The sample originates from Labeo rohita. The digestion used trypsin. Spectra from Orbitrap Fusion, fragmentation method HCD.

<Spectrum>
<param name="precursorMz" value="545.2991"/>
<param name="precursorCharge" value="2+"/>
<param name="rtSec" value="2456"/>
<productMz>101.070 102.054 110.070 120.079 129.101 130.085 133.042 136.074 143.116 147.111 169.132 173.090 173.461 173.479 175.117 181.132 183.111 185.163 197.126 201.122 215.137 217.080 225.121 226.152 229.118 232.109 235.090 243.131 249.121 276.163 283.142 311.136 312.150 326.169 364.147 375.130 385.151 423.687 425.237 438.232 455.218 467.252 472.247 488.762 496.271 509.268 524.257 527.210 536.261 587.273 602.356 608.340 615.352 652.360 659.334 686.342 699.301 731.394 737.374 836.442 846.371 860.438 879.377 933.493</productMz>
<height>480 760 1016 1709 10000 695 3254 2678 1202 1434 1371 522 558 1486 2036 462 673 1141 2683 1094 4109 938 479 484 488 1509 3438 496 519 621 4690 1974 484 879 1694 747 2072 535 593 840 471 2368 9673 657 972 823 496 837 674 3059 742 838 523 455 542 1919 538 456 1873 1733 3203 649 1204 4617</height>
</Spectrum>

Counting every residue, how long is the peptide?
9 residues.

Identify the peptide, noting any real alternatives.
{"[+57.0215]-VPVEVAYQK": "highly likely, 90%"}

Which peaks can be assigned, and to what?
129.10	a1
933.49	y8
136.07	Y immonium
467.25	y8++
737.37	y6
836.44	y7
147.11	y1
496.27	internal PVEVA
326.17	internal PVE
438.23	y3
608.34	y5
509.27	y4
102.05	E immonium
130.09	y1-NH3
425.24	internal PVEV
659.33	internal PVEVAY
226.15	a2
101.07	Q immonium
652.36	b6

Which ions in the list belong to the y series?
y1, y3, y4, y5, y6, y7 and y8.

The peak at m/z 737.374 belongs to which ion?
m/z 737.374 = y6; the last 6 residues (EVAYQK), charge 1+.

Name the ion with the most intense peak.
m/z 129.101: a1, the first residue (V), charge 1+, minus CO.